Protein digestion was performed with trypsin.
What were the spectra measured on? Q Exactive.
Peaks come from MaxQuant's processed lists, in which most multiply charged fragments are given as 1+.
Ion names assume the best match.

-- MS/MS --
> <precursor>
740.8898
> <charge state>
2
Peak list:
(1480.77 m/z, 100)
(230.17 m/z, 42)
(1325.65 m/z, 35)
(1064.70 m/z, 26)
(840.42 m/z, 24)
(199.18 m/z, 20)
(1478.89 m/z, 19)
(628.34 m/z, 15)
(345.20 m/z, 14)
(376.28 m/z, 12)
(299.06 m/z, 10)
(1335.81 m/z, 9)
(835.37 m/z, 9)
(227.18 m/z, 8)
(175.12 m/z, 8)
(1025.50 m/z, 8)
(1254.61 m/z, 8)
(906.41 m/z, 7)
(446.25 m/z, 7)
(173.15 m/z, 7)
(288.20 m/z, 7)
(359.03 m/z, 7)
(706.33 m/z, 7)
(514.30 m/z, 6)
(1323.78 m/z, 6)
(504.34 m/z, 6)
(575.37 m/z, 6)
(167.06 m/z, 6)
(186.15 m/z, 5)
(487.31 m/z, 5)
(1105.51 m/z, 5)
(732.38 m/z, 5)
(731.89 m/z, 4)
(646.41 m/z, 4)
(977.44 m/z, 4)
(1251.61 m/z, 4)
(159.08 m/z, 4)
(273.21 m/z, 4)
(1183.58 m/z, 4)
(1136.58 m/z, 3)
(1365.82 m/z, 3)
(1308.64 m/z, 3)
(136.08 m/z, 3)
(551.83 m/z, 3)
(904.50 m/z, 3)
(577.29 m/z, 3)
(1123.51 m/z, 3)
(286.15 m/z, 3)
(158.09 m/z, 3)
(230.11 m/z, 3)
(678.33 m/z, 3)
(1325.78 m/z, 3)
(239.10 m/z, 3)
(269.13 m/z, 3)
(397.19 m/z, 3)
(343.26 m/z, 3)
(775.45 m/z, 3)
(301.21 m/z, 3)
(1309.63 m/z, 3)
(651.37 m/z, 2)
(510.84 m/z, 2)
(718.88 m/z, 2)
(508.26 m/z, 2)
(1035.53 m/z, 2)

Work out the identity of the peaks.
y_1 +K[+229.1629]: 376.28
y_2 +Q: 504.34
y_3 +A: 575.37
y_4 +A: 646.41
y_5 +E: 775.45
y_6 +E: 904.50
y_7 +M: 1035.53
y_8 +T: 1136.58
b_1 +[+229.1629]-D: 345.20
b_2 +T: 446.25
b_3 +M: 577.29
b_4 +E: 706.33
b_5 +E: 835.37
b_6 +A: 906.41
b_7 +A: 977.44
b_8 +Q: 1105.51
y_2-NH3: 487.31
a_4: 678.33
parent-H2O++: 731.89
parent-NH3++: 732.38
parent: 1480.77
whole tag: 230.17

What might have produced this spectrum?
[+229.1629]-DTMEEAAQK[+229.1629]
Conf.: near certain

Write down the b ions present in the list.
b1, b2, b3, b4, b5, b6, b7 and b8.